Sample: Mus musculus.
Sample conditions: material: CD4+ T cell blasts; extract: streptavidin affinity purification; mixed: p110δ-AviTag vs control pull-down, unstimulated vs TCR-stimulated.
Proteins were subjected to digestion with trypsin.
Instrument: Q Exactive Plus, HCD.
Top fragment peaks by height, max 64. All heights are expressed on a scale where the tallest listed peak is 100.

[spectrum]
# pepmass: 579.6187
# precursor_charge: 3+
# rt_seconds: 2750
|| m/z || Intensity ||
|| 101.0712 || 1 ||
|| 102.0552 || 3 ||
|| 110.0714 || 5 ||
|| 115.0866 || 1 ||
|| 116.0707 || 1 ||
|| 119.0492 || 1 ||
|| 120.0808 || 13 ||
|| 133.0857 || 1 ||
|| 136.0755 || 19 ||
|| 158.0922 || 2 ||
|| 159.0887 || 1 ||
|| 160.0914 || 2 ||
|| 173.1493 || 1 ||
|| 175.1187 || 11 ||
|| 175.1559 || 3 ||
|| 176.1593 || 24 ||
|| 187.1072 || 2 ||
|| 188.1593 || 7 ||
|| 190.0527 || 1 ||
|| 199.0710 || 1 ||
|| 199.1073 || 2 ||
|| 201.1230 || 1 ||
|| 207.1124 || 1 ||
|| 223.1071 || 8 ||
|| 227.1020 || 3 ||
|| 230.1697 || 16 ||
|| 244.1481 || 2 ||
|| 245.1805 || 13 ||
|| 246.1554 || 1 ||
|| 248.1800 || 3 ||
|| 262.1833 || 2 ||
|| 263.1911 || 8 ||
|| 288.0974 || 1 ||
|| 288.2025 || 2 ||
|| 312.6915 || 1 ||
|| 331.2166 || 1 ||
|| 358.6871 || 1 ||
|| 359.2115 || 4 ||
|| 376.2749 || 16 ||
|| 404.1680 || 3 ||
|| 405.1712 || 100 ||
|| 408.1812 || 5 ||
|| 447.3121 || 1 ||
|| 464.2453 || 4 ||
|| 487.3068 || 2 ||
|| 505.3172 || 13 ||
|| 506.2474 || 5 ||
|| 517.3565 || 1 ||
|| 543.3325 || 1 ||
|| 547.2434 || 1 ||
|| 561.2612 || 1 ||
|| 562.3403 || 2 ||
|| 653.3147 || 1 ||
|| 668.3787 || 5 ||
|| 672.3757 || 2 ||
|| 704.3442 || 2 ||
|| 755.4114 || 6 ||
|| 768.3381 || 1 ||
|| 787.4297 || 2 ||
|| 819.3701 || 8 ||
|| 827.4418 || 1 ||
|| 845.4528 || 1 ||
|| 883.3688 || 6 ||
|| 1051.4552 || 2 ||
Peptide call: [TMT6plex]-EM[Oxidation]FDDVSYEK[TMT6plex]
Certainty: 0.99
Chemical formula: C71[13C]8H119N13[15N]2O26S
Measured neutral mass: 1735.834 Da
Order not shown by the fragments: none
Annotation:
102.0552,imm(E)
120.0808,imm(F)
136.0755,imm(Y)
230.1697,tag ion
331.2166,a1
359.2115,b1
376.2749,y1
487.3068,y2-H2O
505.3172,y2
506.2474,b2
653.3147,b3
668.3787,y3
704.3442,b4-CH4SO
755.4114,y4
768.3381,b4
819.3701,b5-CH4SO
883.3688,b5
1051.4552,b7-H2O